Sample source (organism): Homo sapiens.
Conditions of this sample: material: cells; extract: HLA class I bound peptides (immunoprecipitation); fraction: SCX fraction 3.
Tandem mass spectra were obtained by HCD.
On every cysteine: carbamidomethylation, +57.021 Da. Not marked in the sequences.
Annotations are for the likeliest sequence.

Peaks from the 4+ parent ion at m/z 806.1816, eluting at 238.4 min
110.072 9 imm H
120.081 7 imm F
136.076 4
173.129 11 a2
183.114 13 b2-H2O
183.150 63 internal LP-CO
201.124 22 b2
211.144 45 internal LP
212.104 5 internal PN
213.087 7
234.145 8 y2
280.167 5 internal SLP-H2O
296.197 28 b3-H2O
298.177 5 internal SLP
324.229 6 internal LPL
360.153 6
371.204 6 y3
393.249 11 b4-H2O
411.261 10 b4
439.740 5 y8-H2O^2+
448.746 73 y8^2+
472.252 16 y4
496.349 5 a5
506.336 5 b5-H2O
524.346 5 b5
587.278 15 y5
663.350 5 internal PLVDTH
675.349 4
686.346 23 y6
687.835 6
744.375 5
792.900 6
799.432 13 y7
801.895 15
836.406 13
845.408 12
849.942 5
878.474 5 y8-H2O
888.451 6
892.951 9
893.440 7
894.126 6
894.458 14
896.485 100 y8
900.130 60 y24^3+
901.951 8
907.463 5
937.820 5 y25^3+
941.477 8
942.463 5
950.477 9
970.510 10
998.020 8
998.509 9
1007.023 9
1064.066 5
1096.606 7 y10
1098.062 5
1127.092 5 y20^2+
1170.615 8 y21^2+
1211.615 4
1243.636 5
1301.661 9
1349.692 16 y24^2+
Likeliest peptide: ISLPLPNFSSLNLRETN[Deamidated]LDSLPLVDTHSK [low, 55%]; else ISLPLPNFSSLN[Deamidated]LRETNLDSLPLVDTHSK [low, 40%]
Same sequence; the site is what is uncertain.
Protein match: Vimentin (VIM, P08670) | Protein positions: 411-439 | Measured neutral mass: 3220.697 Da